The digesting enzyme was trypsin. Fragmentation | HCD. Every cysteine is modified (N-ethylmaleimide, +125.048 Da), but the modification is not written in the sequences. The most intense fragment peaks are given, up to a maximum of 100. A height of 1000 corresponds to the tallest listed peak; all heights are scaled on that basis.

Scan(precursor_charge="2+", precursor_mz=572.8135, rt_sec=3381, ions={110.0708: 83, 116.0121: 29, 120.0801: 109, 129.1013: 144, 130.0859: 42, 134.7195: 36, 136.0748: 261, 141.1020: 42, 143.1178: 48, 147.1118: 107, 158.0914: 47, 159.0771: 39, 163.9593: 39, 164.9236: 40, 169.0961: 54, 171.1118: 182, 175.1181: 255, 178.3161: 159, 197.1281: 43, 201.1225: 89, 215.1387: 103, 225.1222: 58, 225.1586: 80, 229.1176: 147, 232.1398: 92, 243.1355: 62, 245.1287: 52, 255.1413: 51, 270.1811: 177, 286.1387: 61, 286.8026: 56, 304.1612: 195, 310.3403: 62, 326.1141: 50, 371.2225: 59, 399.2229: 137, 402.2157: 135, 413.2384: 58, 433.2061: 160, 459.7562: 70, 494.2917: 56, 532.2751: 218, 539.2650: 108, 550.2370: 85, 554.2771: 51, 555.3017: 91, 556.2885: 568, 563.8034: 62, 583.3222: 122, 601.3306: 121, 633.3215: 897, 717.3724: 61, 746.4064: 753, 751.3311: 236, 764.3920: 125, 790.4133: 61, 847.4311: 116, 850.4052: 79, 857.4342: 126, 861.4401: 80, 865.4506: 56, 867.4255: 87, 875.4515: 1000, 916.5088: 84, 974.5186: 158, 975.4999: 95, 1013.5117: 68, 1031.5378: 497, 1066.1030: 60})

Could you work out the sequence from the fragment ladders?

Precursor record: m/z 572.8135 | charge 2+ | neutral mass 1143.612 Da.

y ladder, read from the C-terminal end, beginning with water plus a proton (19.018):
y1 175.1181: +156.1003 = R
y2 304.1612: +129.0431 = E
y3 433.2061: +129.0449 = E
y4 532.2751: +99.0690 = V
y5 633.3215: +101.0464 = T
y6 746.4064: +113.0849 = L/I
y7 875.4515: +129.0451 = E
y8 974.5186: +99.0671 = V
y9 1031.5378: +57.0192 = G
MH+ minus the last y ion: 113.08 = L/I

Starting from a proton (1.007), the b series reads from the N-terminus:
b2 171.1118: +170.1045 = a mass that would fit A + V, or G + L/I
b3 270.1811: +99.0693 = V
b4 399.2229: +129.0418 = E

This spectrum was matched to LGVELTVEER, which has a computed mass of 1143.614 Da. Caveat: nothing in these steps tells L from I.

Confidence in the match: 99%
Annotated peaks:
143.1178	a2
158.0914	y1-NH3
171.1118	b2
175.1181	y1
197.1281	int LT-H2O
201.1225	int TV
215.1387	int LT
225.1222	int EL-H2O
229.1176	int VE
243.1355	int EL
270.1811	b3
286.1387	int GVE
304.1612	y2
399.2229	b4
433.2061	y3
494.2917	b5-H2O
532.2751	y4
563.8034	prec-H2O²⁺
633.3215	y5
746.4064	y6
857.4342	y7-H2O
875.4515	y7
974.5186	y8
1013.5117	y9-H2O
1031.5378	y9